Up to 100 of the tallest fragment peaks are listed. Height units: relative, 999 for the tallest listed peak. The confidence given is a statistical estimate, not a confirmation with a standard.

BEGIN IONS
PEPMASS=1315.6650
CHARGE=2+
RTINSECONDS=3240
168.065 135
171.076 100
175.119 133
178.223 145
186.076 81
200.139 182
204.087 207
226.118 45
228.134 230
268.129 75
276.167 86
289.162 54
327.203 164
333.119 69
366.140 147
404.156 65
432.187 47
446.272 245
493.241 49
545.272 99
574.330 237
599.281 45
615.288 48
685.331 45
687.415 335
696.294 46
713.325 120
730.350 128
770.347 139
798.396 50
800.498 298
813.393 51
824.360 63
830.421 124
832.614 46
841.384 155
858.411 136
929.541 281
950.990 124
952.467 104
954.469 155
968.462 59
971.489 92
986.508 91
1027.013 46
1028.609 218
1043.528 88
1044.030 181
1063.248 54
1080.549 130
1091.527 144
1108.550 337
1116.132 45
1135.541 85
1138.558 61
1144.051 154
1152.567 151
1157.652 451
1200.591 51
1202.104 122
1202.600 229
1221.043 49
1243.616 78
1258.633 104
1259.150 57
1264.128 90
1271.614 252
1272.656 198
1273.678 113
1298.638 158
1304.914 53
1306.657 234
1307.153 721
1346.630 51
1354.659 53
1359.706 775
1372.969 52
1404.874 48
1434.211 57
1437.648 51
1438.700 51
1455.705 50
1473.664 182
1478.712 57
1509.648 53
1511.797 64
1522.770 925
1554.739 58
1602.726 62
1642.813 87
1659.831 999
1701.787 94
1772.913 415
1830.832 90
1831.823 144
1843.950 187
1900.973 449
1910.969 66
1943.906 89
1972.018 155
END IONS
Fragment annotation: 175.119: y1, 276.167: y2, 446.272: y4, 574.330: y5, 687.415: y6, 800.498: y7, 929.541: y8, 1028.609: y9, 1157.652: y10, 1359.706: y12, 1522.770: y13, 1659.831: y14, 830.421: y14²⁺, 1772.913: y15, 1843.950: y16, 1900.973: y17, 950.990: y17²⁺, 1972.018: y18, 986.508: y18²⁺, 1043.528: y19²⁺, 1152.567: y20²⁺, 1202.104: y21²⁺, 1258.633: y22²⁺, 228.134: b2, 327.203: b3, 545.272: b4, 730.350: b6, 858.411: b8, 971.489: b9, 1108.550: b10, 1271.614: b11, 1473.664: b13, 1602.726: b14, 1701.787: b15, 1830.832: b16, 1943.906: b17, 1642.813: y14-NH3, 1144.051: y20-NH3²⁺, 713.325: b6-NH3, 770.347: b7-NH3, 841.384: b8-NH3, 954.469: b9-NH3, 1091.527: b10-NH3, 200.139: a2, 1243.616: a11, 1306.657: precursor-H2O²⁺, 1307.153: precursor-NH3²⁺, 333.119: internal W[Dioxidation]N, 404.156: internal W[Dioxidation]NA, 432.187: internal VW[Dioxidation]N, 1044.030: y19²⁺ M+1, 1202.600: y21²⁺ M+1, 1831.823: b16 M+1
Peptide candidates: {"NLVW[Dioxidation]NAGALHYSDEVEIIQGLTR": "90%"}
Chemical formula: C116H180N32O38 | Calculated monoisotopic mass: 2629.3136 Da | Mass error: +0.7 ppm | Share of listed intensity explained: 77% | Bond coverage: 20 of 22 | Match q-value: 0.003 | Protein: Collagen alpha-1(VI) chain (COL6A1, P12109) | Species: Homo sapiens | Neutral mass: 2629.315 Da | Order not fixed by the main ion series: S12-D13, G20-L21

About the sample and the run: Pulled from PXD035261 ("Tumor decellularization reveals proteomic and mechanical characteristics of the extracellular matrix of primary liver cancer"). The sample originates from Homo sapiens. Protein digestion was performed with trypsin. Acquisition details: instrument Orbitrap Fusion Lumos, fragmentation HCD.